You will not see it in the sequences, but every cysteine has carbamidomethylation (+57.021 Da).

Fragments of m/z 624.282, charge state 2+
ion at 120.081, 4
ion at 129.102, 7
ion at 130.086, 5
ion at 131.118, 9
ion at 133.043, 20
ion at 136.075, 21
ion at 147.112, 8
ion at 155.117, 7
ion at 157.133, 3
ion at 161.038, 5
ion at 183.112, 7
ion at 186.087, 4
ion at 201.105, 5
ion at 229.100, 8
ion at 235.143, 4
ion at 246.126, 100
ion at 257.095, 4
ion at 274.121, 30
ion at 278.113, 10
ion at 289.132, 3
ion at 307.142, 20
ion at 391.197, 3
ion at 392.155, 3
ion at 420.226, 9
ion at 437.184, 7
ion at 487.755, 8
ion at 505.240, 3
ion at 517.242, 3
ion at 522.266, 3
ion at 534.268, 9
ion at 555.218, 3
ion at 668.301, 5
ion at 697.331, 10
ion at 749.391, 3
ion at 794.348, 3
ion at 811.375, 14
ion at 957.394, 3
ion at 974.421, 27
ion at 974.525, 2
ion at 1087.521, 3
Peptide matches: {"CLYNYNLCK": 0.99}
Modified residues: only the fixed ones | Formula: C54H82N14O16S2 | Monoisotopic mass: 1246.5475 Da | Matched intensity: 73% | Bonds covered: 8 of 8 | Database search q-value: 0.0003 | Protein: Uncharacterized protein LOC116290231 (LOC116290231, A0A6P8HK77) | Protein positions: 529-537 | Neutral mass: 1246.549 Da | Stretches of unproven order: none
Peak annotations: 147.112 = y(1) | 307.142 = y(2) | 420.226 = y(3) | 534.268 = y(4) | 697.331 = y(5) | 811.375 = y(6) | 1087.521 = y(8) | 274.121 = b(2) | 437.184 = b(3) | 129.102 = y(1)-H2O | 130.086 = y(1)-NH3 | 289.132 = y(2)-H2O | 517.242 = y(4)-NH3 | 794.348 = y(6)-NH3 | 133.043 = a(1) | 246.126 = a(2) | 278.113 = internal YN | 391.197 = internal LYN | 392.155 = internal NYN | 505.240 = internal NYNL | 555.218 = internal YNYN | 136.075 = Imm-Y

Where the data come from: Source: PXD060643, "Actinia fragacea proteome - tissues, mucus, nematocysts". The specimen is from Actinia fragacea. The protein sample was treated with trypsin for digestion. The experiment used Q Exactive HF as its mass spectrometer.